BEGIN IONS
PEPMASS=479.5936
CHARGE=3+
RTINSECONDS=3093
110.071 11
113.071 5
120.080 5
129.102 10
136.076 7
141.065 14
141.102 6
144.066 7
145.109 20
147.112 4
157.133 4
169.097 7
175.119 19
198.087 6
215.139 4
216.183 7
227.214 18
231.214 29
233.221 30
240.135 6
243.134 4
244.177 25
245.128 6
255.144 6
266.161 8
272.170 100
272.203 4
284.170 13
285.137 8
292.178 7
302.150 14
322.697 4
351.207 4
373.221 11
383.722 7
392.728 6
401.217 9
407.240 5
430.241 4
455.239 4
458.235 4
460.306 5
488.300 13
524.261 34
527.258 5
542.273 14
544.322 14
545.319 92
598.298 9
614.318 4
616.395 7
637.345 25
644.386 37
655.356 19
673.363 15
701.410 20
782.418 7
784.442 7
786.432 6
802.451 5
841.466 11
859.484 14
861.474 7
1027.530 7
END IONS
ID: (+144.10)-FYSLPALNDPR
Conf.: 0.99
Theoretical neutral mass: 1435.7581 Da | Mass error: +0.6 ppm | Share of listed intensity explained: 32% | Backbone bonds with an ion: 7 of 10 | Observed mass: 1435.759 Da
Ions assigned:
120.080 F immonium
136.076 Y immonium
145.109 whole tag
175.119 y_1
255.144 y_2-NH3
272.170 y_2
292.178 b_1
455.239 b_2
524.261 b_3-H2O
542.273 b_3
614.318 y_5
637.345 b_4-H2O
655.356 b_4
782.418 y_7

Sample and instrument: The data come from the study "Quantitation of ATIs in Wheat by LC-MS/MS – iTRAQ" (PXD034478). Species listed for the study: Triticum aestivum and Triticum turgidum subsp. durum. Experimental condition: material: wholemeal flour (grain); extract: total extractable protein (50% 1-propanol, Tris-HCl, DTT), tryptic peptides; itraq mix: control cultivar (114, 116) and ATI-silenced line (115, 117). The proteins had been digested by trypsin. The measurements were made on Q Exactive HF.